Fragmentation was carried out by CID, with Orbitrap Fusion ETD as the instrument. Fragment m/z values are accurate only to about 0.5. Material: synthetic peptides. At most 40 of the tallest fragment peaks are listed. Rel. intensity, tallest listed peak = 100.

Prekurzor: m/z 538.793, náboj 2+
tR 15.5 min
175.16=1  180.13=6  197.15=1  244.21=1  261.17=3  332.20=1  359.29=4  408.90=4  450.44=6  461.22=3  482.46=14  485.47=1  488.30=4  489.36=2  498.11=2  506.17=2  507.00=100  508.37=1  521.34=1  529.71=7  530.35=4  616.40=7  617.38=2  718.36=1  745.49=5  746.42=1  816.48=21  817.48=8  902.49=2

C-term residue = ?
Arginine (R).

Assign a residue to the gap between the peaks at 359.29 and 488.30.
The step is 129.01; glutamate (E) has residue mass 129.04 and matches it.

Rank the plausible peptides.
IM(+15.99)AEKEALR, probability 0.99

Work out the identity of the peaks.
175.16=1 [y1]  180.13=6 [unknown]  197.15=1 [unknown]  244.21=1 [unknown]  261.17=3 [b2]  332.20=1 [b3]  359.29=4 [y3]  408.90=4 [y7++]  450.44=6 [unknown]  461.22=3 [b4]  482.46=14 [y8++]  485.47=1 [unknown]  488.30=4 [y4]  489.36=2 [y4 M+1]  498.11=2 [unknown]  506.17=2 [unknown]  507.00=100 [unknown]  508.37=1 [unknown]  521.34=1 [unknown]  529.71=7 [unknown]  530.35=4 [unknown]  616.40=7 [y5]  617.38=2 [y5 M+1]  718.36=1 [b6]  745.49=5 [y6]  746.42=1 [y6 M+1]  816.48=21 [y7]  817.48=8 [y7 M+1]  902.49=2 [b8]

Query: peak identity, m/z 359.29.
What appears at m/z 359.29 is y3, namely the last 3 residues (ALR), charge 1+.

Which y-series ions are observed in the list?
y1, y3, y4, y5, y6, y7 and y8.

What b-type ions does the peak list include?
b2, b3, b4, b6 and b8.